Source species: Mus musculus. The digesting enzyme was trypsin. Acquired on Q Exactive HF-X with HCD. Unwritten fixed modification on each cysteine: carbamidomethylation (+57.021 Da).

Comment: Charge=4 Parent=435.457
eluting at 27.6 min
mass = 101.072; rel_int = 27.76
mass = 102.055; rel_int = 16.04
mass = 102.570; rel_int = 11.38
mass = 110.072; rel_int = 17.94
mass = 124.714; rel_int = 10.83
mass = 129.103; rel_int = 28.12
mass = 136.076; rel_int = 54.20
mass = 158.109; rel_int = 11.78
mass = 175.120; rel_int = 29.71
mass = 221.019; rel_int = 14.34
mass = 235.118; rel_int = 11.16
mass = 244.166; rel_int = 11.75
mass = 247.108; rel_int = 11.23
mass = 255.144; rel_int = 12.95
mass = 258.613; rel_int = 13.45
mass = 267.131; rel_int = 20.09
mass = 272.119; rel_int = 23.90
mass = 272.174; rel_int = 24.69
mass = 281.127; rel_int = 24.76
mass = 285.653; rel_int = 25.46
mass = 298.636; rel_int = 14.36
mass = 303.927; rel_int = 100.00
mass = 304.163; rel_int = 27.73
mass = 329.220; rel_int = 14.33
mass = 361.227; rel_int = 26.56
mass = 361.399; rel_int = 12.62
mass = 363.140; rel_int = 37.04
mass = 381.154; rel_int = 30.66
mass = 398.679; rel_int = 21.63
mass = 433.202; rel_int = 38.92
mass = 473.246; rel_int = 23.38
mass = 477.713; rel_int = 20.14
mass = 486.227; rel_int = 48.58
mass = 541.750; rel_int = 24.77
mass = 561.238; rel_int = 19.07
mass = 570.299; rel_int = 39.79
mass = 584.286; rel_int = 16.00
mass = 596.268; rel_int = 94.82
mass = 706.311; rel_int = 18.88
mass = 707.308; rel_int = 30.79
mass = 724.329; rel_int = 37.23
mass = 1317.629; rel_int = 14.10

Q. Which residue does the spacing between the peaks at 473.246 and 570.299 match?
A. The gap is 97.053, which matches proline (P), residue mass 97.053.

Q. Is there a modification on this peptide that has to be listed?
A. No, there is none to report.

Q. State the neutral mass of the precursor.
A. First m/z − 1.00728, then × 4: 1737.799 Da.

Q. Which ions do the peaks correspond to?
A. 175.120 y1, 272.174 y2, 473.246 y4, 570.299 y5, 285.653 y5(2+), 398.679 b6(2+), 477.713 b8(2+), 541.750 b9(2+), 255.144 y2-NH3, 101.072 immonium Q, 110.072 immonium H

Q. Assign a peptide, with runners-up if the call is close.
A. SRWDHNTGQSPSNPR (high)

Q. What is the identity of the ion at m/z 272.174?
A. m/z 272.174 is y2: the last 2 residues (PR), charge 1+.

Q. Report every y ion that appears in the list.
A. y1, y2, y4 and y5.